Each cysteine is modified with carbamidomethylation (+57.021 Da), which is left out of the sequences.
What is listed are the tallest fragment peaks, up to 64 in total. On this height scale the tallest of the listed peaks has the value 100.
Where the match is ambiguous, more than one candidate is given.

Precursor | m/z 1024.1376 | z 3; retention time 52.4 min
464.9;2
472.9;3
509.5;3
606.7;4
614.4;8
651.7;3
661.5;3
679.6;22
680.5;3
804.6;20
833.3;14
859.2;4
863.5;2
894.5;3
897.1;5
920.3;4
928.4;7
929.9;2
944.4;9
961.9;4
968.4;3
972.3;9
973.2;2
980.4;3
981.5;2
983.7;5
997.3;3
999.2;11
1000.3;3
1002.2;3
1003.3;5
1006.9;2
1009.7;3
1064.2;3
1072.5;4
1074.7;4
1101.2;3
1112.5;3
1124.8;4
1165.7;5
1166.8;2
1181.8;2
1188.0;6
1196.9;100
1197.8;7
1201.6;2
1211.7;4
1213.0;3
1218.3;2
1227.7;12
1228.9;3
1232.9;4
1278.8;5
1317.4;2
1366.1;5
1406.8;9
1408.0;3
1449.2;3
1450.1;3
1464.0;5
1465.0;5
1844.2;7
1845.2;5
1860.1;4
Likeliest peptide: GLP(+15.99)GPP(+15.99)GAP(+15.99)GPQGFQGPP(+15.99)GEPGEP(+15.99)GGSGPMGPR
Probability: 25%
Runners-up: GLP(+15.99)GPP(+15.99)GAP(+15.99)GPQGFQGPPGEP(+15.99)GEP(+15.99)GGSGPMGPR (confidence 10%)
Measured neutral mass: 3069.391 Da
Matched peaks, taking the likeliest candidate: y6 (614.4); y13 (1211.7); y17^2 (804.6); y18^2 (833.3); y19^2 (897.1); y21^2 (999.2); y25^2 (1196.9); y28^2 (1317.4); b8 (679.6); b12 (1074.7); b14 (1278.8); b15 (1406.8); b16 (1464.0); b20 (1860.1); b8-18 (661.5); b8 M+1 (680.5); b16 M+1 (1465.0)

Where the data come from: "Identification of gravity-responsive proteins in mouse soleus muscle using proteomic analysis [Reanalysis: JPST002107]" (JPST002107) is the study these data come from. Sample species: Mus musculus. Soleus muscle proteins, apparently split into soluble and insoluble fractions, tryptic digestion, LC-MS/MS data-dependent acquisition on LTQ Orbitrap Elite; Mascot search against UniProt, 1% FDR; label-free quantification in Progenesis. Digestion protease: trypsin. Run on LTQ Orbitrap Elite. The fragment scans are low resolution (about ±0.5 m/z).